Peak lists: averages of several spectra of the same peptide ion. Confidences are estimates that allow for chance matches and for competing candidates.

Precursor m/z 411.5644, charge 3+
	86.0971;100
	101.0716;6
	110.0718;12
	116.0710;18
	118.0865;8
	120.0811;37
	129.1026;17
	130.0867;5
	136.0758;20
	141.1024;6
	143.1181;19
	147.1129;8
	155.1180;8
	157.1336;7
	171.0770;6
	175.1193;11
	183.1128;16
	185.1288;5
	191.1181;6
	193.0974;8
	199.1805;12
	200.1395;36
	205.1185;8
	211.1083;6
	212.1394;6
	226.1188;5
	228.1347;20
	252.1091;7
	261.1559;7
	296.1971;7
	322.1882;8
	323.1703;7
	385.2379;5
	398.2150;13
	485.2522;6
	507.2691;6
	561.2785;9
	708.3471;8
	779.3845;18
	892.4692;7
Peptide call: INIIAFYHNK (99%)
Modifications: none; Chemical formula: C59H89N15O14; Calculated monoisotopic mass: 1231.6713 Da; Share of listed intensity explained: 65%
Fragment ions: [(86.0971, "L/I immonium"), (110.0718, "H immonium"), (120.0811, "F immonium"), (129.1026, "y1-H2O"), (130.0867, "y1-NH3"), (136.0758, "Y immonium"), (147.1129, "y1"), (157.1336, "int. IA-CO"), (185.1288, "int. IA"), (200.1395, "a2"), (211.1083, "b2-NH3"), (228.1347, "b2"), (252.1091, "int. HN"), (261.1559, "y2"), (398.2150, "y3"), (561.2785, "y4"), (708.3471, "y5"), (779.3845, "y6"), (892.4692, "y7")]

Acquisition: The sample derives from Escherichia coli. Peptides were fragmented with HCD.